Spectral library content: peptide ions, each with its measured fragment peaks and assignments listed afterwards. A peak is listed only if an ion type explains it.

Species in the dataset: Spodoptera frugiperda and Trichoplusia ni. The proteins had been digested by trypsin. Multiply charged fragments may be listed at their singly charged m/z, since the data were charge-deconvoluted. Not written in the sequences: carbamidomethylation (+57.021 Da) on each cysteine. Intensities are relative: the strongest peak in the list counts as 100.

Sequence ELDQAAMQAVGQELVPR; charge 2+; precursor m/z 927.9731
(175.119) 18 y1, (185.165) 20 internal LV-CO, (197.129) 7 internal VP, (200.103) 5 internal QA, (213.160) 6 internal LV, (215.139) 12 a2, (225.124) 8 b2-H2O, (243.134) 8 b2, (244.093) 26 internal DQ, (255.146) 6 y2-NH3
(272.172) 100 y2, (315.130) 12 internal DQA, (340.150) 13 b3-H2O, (357.177) 12 internal LDQ, (371.240) 21 y3, (386.167) 7 internal DQAA, (402.178) 4 internal QAAM, (468.209) 12 b4-H2O, (484.325) 11 y4, (539.244) 23 b5-H2O
(557.257) 10 b5, (610.282) 16 b6-H2O, (613.369) 9 y5, (628.297) 10 b6, (759.332) 4 b7, (798.448) 57 y7, (897.516) 32 y8, (968.554) 41 y9, (1079.587) 11 y10-NH3, (1096.613) 37 y10
(1227.652) 45 y11, (1298.690) 45 y12, (1369.727) 20 y13
ID confidence: near certain

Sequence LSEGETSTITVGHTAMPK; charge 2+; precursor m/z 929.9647
(110.072) 9 immonium H, (129.102) 18 y1-H2O, (147.113) 21 y1, (169.061) 8 internal EG-H2O, (173.128) 18 a2, (183.113) 22 b2-H2O, (187.071) 26 internal EG, (189.087) 9 internal TS, (199.071) 10 internal SE-H2O, (201.123) 25 b2
(217.082) 21 internal SE, (226.155) 21 y2-H2O, (244.166) 100 y2, (270.109) 16 internal GET-H2O, (274.103) 28 internal SEG, (288.120) 19 internal GET, (298.103) 16 internal EGE-H2O, (312.155) 20 b3-H2O, (316.114) 13 internal EGE, (367.170) 17 internal GHTA
(375.207) 17 y3, (387.188) 8 b4, (395.203) 7 internal TVGH, (403.145) 20 internal SEGE, (446.244) 13 y4, (547.291) 23 y5, (599.271) 10 b6-H2O, (684.349) 15 y6, (741.371) 60 y7, (840.439) 27 y8
(923.477) 9 y9-H2O, (941.486) 75 y9, (1054.570) 34 y10, (1100.544) 15 b11-H2O, (1155.617) 32 y11, (1242.652) 39 y12, (1343.698) 34 y13, (1529.767) 11 y15
ID confidence: near certain

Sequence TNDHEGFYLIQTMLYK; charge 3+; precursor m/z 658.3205
(110.072) 13 immonium H, (120.081) 26 immonium F, (129.103) 19 y1-H2O, (130.087) 13 y1-NH3, (136.076) 100 immonium Y, (147.113) 26 y1, (205.100) 6 internal TM-CO, (212.103) 10 internal QT-H2O, (230.114) 14 internal QT, (233.096) 17 internal TM
(242.150) 11 internal IQ, (245.132) 4 internal ML, (249.160) 12 internal YL-CO, (267.109) 5 internal HE, (277.155) 6 internal YL, (292.166) 6 y2-H2O, (310.176) 44 y2, (325.187) 5 internal IQT-H2O, (343.144) 8 internal QTM-H2O, (343.198) 9 internal IQT
(346.179) 16 internal TML, (361.154) 13 internal QTM, (423.261) 22 y3, (440.191) 6 a4, (468.184) 10 b4, (474.240) 11 internal IQTM, (554.302) 17 y4, (569.228) 5 a5, (597.227) 19 b5, (654.248) 16 b6
(655.349) 35 y5, (765.400) 8 y6-H2O, (766.386) 31 y6-NH3, (773.320) 19 a7, (783.413) 38 y6, (784.293) 5 b7-NH3, (801.316) 59 b7, (896.493) 29 y7, (936.385) 49 a8, (946.366) 9 b8-H2O
(964.380) 76 b8, (1009.582) 6 y8, (1049.469) 12 a9, (1059.452) 5 b9-H2O, (1077.464) 34 b9, (1190.542) 5 b10
ID confidence: near certain

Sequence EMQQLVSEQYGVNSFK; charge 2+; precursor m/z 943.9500
(120.081) 32 immonium F, (129.103) 30 y1-H2O, (136.076) 23 immonium Y, (147.113) 24 y1, (233.096) 15 a2, (243.080) 33 b2-H2O, (294.181) 18 y2, (371.139) 80 b3-H2O, (381.214) 27 y3, (388.164) 25 internal MQQ
(389.146) 23 b3, (495.256) 59 y4, (499.196) 49 b4-H2O, (517.206) 18 b4, (612.278) 32 b5-H2O, (630.292) 21 b5, (651.347) 53 y6, (925.438) 28 y8-NH3, (1071.510) 19 y9, (1158.542) 100 y10
(1257.613) 60 y11, (1370.696) 22 y12
ID confidence: near certain